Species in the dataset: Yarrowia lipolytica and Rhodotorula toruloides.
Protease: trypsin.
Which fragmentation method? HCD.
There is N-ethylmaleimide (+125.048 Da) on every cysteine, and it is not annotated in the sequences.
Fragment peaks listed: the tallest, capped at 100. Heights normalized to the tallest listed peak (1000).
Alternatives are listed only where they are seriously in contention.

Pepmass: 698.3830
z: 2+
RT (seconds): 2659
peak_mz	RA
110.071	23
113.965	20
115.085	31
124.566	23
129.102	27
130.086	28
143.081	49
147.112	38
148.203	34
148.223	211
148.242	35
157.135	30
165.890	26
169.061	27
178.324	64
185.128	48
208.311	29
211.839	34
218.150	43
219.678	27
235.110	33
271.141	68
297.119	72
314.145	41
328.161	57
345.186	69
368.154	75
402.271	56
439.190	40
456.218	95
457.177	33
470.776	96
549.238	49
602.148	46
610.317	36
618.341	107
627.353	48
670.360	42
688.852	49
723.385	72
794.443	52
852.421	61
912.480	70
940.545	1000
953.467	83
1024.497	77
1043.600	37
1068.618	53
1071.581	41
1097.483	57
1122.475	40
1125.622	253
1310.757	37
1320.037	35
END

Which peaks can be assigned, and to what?
940.55 (y9), 1125.62 (y11), 618.34 (y12-H2O++), 470.78 (y9++), 456.22 (b5), 271.14 (b3), 328.16 (b4), 402.27 (y4), 1068.62 (y10), 143.08 (b2), 627.35 (y12++), 185.13 (AL internal), 218.15 (y2), 314.15 (QGQ internal), 439.19 (b5-NH3), 147.11 (y1), 610.32 (PQEALA internal), 115.09 (a2), 157.14 (AL-CO internal), 130.09 (y1-NH3), 129.10 (y1-H2O)

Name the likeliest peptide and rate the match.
{"AAQGQPQEALALAK": "99%"}